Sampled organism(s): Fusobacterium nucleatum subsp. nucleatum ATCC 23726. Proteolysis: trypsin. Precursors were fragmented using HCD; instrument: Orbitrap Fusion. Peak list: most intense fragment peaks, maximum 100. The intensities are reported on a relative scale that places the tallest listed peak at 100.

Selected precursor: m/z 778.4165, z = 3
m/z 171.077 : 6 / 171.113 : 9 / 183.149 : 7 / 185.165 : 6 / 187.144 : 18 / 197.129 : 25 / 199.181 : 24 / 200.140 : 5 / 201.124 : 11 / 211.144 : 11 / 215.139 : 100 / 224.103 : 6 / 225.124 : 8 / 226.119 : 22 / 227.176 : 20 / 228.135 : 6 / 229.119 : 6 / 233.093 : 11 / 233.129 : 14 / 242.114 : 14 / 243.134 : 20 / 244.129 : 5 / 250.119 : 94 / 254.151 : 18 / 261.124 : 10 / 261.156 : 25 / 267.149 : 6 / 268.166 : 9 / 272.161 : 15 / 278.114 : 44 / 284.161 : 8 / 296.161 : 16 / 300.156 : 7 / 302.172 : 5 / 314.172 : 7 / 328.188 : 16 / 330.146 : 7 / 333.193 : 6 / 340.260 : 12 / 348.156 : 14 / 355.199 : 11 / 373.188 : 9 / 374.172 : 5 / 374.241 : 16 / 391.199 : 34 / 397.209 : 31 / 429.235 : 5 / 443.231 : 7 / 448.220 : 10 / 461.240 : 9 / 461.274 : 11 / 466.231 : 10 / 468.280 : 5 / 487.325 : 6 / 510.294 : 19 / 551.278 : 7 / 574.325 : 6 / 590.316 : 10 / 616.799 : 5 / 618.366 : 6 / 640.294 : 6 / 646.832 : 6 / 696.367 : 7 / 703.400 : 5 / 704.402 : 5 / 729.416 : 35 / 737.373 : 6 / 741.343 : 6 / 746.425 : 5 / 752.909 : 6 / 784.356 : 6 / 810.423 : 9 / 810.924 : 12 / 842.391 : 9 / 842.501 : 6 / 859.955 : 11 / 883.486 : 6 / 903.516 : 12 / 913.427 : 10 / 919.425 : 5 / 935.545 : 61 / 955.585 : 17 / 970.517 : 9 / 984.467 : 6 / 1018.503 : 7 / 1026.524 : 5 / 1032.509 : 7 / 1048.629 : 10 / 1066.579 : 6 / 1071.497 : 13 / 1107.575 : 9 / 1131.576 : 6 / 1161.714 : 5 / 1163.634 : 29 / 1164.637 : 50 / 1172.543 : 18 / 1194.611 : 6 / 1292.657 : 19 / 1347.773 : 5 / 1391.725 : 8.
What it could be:
* EIASTLVDIVGQHSHQMLLNK, probability 0.99
Mods: none
Chemical formula: C101H169N29O32S
Mass error: +2.9 ppm
Explained intensity: 28%
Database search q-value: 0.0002
Source protein: DNA repair protein RecN (recN, D5RDZ1)
Protein positions: 123-143
Species: Fusobacterium nucleatum
Measured neutral mass: 2332.228 Da
Fragment matches: 215.139 (a2), 261.156 (y2), 243.134 (b2), 1292.657 (y11), 254.151 (internal IAS-H2O), 328.188 (internal LVD), 296.161 (b3-H2O), 374.241 (y3), 272.161 (internal IAS), 810.924 (y14++ iso1), 859.955 (y15++), 1107.575 (y9), 970.517 (y8), 810.423 (y14++), 225.124 (b2-H2O), 1391.725 (y12), 284.161 (internal STL-H2O), 696.367 (y12++), 314.172 (b3), 883.486 (y7), 646.832 (y11++), 487.325 (y4), 752.909 (y13++), 618.366 (y5), 244.129 (y2-NH3), 429.235 (internal TLVD), 302.172 (internal STL), 746.425 (y6)
Probable co-eluting peptide: NYIPYSLIESNLK (2+), giving 278.114 (b2), 391.199 (b3), 461.274 (y4), 590.316 (y5), 703.400 (y6), 903.516 (y8), 1066.579 (y9), 1163.634 (y10)